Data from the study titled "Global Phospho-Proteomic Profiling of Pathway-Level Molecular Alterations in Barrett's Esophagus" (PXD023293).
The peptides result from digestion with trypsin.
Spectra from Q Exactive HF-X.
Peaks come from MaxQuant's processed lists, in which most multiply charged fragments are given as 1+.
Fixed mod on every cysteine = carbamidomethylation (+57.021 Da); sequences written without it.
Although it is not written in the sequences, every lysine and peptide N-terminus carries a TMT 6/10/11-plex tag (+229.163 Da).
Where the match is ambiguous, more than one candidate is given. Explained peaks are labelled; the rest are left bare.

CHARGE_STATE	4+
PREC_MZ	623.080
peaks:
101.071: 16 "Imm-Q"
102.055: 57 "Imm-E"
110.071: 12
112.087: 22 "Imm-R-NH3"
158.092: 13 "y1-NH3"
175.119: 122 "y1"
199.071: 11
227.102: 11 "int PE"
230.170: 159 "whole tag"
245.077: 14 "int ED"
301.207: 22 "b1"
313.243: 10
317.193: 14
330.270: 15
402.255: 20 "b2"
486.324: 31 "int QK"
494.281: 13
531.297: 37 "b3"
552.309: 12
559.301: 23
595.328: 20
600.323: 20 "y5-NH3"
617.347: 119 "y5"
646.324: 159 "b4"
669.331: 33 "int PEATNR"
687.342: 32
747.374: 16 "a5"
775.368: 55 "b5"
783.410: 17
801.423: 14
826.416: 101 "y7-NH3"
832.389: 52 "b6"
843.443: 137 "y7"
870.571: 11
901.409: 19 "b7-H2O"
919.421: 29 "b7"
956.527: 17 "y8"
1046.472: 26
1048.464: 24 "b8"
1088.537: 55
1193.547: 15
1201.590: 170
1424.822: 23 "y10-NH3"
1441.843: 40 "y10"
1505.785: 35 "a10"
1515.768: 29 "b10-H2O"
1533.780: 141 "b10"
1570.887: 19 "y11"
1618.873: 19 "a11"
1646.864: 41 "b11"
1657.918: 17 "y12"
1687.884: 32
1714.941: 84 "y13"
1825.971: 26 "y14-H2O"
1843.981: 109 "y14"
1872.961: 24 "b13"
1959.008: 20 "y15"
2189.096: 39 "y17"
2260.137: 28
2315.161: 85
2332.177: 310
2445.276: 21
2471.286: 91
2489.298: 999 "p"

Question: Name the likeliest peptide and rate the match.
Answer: ATEDEGSEQKIPEATNRR
Reliability: firm